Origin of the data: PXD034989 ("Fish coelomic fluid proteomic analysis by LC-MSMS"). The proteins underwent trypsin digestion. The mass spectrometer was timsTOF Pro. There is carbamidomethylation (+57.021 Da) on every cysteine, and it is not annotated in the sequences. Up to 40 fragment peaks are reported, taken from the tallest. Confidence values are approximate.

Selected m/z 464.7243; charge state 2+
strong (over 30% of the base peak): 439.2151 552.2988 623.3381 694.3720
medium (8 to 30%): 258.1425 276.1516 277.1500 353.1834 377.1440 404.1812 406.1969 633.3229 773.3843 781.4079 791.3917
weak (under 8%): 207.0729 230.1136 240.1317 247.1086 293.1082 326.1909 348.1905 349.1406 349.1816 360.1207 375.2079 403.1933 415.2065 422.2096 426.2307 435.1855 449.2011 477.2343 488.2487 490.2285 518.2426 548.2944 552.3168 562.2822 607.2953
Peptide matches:
#1 M[Oxidation]SAALYEK (0.99)
Modified residues: oxidation on M1
Precursor mass error: -3.4 ppm
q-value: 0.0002
Residues the ladder does not order: E7-K8
Interpreted peaks: y3 439.2151, y4 552.2988, y5 623.3381, y6 694.3720, y2-H2O 258.1425, y7 781.4079, y2 276.1516, internal LYE 406.1969, internal LY 277.1500, b4 377.1440, internal ALYE 477.2343, internal ALY 348.1905, b5-CH4SO 426.2307, internal YE 293.1082, internal SAA 230.1136, b5 490.2285